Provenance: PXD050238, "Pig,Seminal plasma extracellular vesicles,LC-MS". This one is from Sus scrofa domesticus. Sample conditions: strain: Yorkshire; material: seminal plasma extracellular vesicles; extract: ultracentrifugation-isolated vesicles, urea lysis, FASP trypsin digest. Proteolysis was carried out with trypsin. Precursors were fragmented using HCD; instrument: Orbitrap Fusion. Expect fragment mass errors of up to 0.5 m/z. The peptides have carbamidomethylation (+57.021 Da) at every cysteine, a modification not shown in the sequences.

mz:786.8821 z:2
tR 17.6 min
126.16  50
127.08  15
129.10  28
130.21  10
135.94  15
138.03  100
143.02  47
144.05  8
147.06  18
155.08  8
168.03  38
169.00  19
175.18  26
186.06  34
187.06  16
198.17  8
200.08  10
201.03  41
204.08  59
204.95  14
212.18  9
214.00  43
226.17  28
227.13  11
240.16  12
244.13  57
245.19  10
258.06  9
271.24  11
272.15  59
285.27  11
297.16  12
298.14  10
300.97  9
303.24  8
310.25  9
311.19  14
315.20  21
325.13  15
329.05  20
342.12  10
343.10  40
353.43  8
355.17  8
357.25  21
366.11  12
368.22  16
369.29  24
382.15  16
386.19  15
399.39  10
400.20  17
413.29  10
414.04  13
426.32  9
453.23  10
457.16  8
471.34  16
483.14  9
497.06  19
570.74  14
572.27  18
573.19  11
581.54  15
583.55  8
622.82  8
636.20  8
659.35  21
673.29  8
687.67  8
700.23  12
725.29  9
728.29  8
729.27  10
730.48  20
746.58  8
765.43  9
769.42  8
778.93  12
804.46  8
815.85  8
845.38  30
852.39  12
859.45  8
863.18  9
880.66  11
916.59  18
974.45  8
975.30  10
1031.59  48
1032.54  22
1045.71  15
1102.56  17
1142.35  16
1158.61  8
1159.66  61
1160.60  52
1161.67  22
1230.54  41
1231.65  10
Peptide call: AAAEAGAGEDASSQLPK (confidence 0.99)
PTMs: none
Theoretical neutral mass: 1571.7427 Da
Precursor error: +4.4 ppm
Intensity explained: 38%
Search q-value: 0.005
Peptide ends: one end was not made by the enzyme
Order taken from the database: S13-Q14
Peak annotations:
129.10	y1-18
143.02	b2
147.06	y1
186.06	a3
214.00	b3
244.13	y2
315.20	a4
325.13	b4-18
343.10	b4
357.25	y3
386.19	a5
453.23	b6-18
572.27	y5
659.35	y6
728.29	b9
730.48	y7
845.38	y8
974.45	y9
1031.59	y10
1032.54	y10 iso1
1102.56	y11
1159.66	y12
1160.60	y12 iso1
1230.54	y13
1231.65	y13 iso1